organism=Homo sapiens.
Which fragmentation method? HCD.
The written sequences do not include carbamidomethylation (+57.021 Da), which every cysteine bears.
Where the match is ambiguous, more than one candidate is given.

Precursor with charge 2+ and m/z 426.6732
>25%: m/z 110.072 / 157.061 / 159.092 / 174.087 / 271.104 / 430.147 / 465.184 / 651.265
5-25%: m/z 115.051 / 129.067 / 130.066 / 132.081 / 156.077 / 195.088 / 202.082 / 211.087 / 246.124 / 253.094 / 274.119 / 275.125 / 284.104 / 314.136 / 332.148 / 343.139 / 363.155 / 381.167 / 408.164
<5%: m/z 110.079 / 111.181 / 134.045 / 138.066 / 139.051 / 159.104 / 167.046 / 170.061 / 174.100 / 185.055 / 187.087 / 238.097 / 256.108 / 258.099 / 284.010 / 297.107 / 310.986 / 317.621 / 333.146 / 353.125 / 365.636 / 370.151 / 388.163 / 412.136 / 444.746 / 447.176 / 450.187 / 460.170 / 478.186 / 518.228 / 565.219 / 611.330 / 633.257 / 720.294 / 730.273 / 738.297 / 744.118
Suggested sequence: NSWGHHD
Estimated probability: 0.99
Explained intensity: 63%
Bonds covered: 6 of 6
Taxon: Homo sapiens
Explained peaks:
  134.045 y1
  271.104 y2
  408.164 y3
  465.184 y4
  651.265 y5
  738.297 y6
  202.082 b2
  388.163 b3
  253.094 y2-18
  447.176 y4-18
  633.257 y5-18
  185.055 b2-17
  370.151 b3-18
  565.219 b5-17
  174.087 a2
  195.088 int(GH)
  246.124 int(SW-28)
  256.108 int(SW-18)
  274.119 int(SW)
  275.125 int(HH)
  332.148 int(GHH)
  381.167 int(WGH)
  518.228 int(WGHH)
  110.072 immonium H
  159.092 immonium W